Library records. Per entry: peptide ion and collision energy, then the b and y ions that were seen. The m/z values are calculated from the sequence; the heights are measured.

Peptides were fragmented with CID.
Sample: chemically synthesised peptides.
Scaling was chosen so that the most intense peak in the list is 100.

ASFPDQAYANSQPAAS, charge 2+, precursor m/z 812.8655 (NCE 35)
306.145	2	b3
345.177	53	y4
403.198	3	b4
473.235	8	y5
518.225	11	b5
560.267	9	y6
646.283	18	b6
674.310	28	y7
717.320	43	b7
745.348	60	y8
880.384	56	b8
908.411	45	y9
951.421	34	b9
979.448	17	y10
1065.464	16	b10
1107.506	4	y11
1152.496	10	b11
1222.533	1	y12
1280.554	100	b12
1319.586	20	y13
1377.607	1	b13
1448.644	3	b14

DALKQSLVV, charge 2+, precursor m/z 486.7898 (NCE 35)
187.071	3	b2
217.155	9	y2
300.155	4	b3
322.174	1	b6^2+
330.239	1	y3
337.216	1	y6^2+
378.716	14	b7^2+
393.758	3	y7^2+
417.271	1	y4
428.250	100	b4
545.329	2	y5
556.309	2	b5
643.341	3	b6
673.424	8	y6
756.425	43	b7
786.508	3	y7
855.493	27	b8

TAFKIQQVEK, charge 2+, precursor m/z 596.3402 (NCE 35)
173.092	2	b2
276.155	27	y2
281.173	1	b5^2+
320.160	6	b3
345.203	1	b6^2+
372.716	1	y6^2+
375.224	8	y3
409.232	1	b7^2+
436.764	16	y7^2+
448.255	7	b4
458.766	1	b8^2+
503.282	12	y4
510.298	100	y8^2+
523.287	1	b9^2+
545.816	15	y9^2+
561.340	21	b5
631.341	34	y5
689.398	7	b6
744.425	86	y6
817.457	6	b7
872.520	31	y7
916.525	13	b8
1019.588	17	y8
1045.568	15	b9
1090.625	1	y9

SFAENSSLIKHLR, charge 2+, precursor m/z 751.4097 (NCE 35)
235.108	9	b2
288.203	18	y2
306.145	7	b3
390.266	5	y6^2+
425.262	81	y3
435.187	6	b4
477.298	3	y8^2+
534.320	22	y9^2+
539.282	2	b10^2+
549.230	7	b5
553.357	100	y4
598.841	28	y10^2+
607.812	3	b11^2+
634.359	80	y11^2+
636.262	9	b6
664.354	5	b12^2+
666.441	56	y5
723.294	9	b7
779.525	27	y6
836.378	6	b8
866.557	42	y7
949.463	10	b9
953.589	46	y8
1067.632	43	y9
1077.557	3	b10
1196.675	37	y10
1214.616	2	b11
1267.712	13	y11
1327.700	18	b12

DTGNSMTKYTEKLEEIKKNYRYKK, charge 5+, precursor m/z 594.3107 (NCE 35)
217.082	40	b2
253.150	1	y5^3+
274.103	1	b3
275.208	1	y2
291.164	1	y6^3+
333.863	1	y7^3+
376.561	2	y8^3+
379.221	1	y5^2+
388.146	5	b4
414.256	100	y9^3+
418.184	1	b8^2+
436.243	9	y6^2+
438.271	2	y3
452.875	2	b12^3+
457.270	18	y10^3+
475.178	7	b5
500.284	22	y11^3+
500.290	22	y7^2+
537.979	15	y12^3+
550.240	7	b10^2+
564.338	41	y8^2+
576.598	28	b15^3+
580.677	34	y13^3+
606.219	4	b6
614.293	7	b16^3+
620.880	22	y9^2+
656.991	28	b17^3+
678.809	3	b12^2+
735.351	4	b13^2+
737.704	3	b19^3+
749.922	24	y11^2+
754.427	11	y17^3+
757.436	4	y5
788.109	21	y18^3+
799.872	9	b14^2+
806.464	22	y12^2+
831.789	10	y19^3+
835.361	5	b8
860.800	21	y20^3+
864.393	57	b15^2+
870.512	3	y13^2+
871.478	12	y6
898.814	3	y21^3+
920.935	2	b16^2+
941.144	2	b23^3+
951.504	1	y23^3+
984.983	1	b17^2+
985.557	1	y15^2+
998.425	2	b9
999.573	2	y7
1099.472	1	b10
1127.668	1	y8
1181.660	1	y18^2+
1228.515	3	b11
1247.180	1	y19^2+
1290.696	1	y20^2+
1347.718	1	y21^2+
1356.610	1	b12

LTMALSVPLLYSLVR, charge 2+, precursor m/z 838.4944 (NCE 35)
274.187	1	y2
346.180	1	b3
387.271	1	y3
417.217	3	b4
432.271	1	y7^2+
474.303	4	y4
480.797	1	y8^2+
530.301	5	b5
530.332	5	y9^2+
617.333	4	b6
630.390	1	y11^2+
637.367	5	y5
716.401	12	b7
731.429	2	y13^2+
750.451	2	y6
781.952	1	y14^2+
813.454	1	b8
863.535	1	y7
926.538	1	b9
960.588	100	y8
1039.622	1	b10
1059.656	16	y9
1146.688	28	y10
1202.685	1	b11
1259.772	6	y11
1289.717	1	b12
1330.809	2	y12
1402.801	1	b13
1461.850	1	y13
1501.870	1	b14

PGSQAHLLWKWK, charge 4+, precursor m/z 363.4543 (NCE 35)
147.113	10	y1
154.434	1	y3^3+
155.081	9	b2
167.100	2	y2^2+
216.460	3	y4^3+
231.147	5	y3^2+
242.114	9	b3
289.638	46	b6^2+
291.850	1	y6^3+
324.187	10	y4^2+
333.192	100	y2
337.536	34	y7^3+
346.180	74	b7^2+
370.172	33	b4
373.542	4	b10^3+
380.729	9	y5^2+
402.722	28	b8^2+
403.901	21	y9^3+
432.912	32	y10^3+
435.568	40	b11^3+
437.271	56	y6^2+
451.919	86	y11^3+
461.287	36	y3
495.761	20	b9^2+
505.800	70	y7^2+
541.319	57	y8^2+
578.268	18	b6
605.348	30	y9^2+
647.366	26	y4
652.849	1	b11^2+
691.352	6	b7
760.450	10	y5
804.436	20	b8
873.535	3	y6
990.516	3	b9